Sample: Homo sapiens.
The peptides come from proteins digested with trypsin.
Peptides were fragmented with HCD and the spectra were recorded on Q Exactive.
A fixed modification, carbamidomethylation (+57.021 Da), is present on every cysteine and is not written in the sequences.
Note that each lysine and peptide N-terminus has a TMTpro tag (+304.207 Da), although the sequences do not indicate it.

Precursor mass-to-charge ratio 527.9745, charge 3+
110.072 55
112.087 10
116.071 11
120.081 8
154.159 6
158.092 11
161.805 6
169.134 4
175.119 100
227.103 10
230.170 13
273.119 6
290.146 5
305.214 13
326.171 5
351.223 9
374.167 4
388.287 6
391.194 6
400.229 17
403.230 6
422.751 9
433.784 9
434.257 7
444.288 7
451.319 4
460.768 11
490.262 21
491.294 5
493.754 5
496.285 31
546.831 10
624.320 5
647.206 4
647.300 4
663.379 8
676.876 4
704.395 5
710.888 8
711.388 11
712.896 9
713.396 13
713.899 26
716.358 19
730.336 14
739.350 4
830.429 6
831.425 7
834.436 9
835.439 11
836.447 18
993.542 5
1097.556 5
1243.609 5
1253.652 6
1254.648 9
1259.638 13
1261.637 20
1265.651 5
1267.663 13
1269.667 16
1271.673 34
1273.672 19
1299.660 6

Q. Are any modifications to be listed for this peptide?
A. None to report.

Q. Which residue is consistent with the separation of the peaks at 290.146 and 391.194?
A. Observed difference: 101.048. Matching residue: threonine (T). Residue mass: 101.048.

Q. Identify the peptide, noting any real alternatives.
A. EKPEVTDR (confidence 0.99)

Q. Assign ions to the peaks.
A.
- 112.087: Imm-R-NH3
- 158.092: y(1)-NH3
- 175.119: y(1)
- 273.119: y(2)-NH3
- 290.146: y(2)
- 305.214: tag ion
- 326.171: internal-PEV
- 374.167: y(3)-NH3
- 391.194: y(3)
- 433.784: b(2) 2+
- 434.257: b(1)
- 490.262: y(4)
- 546.831: b(4) 2+
- 716.358: y(6)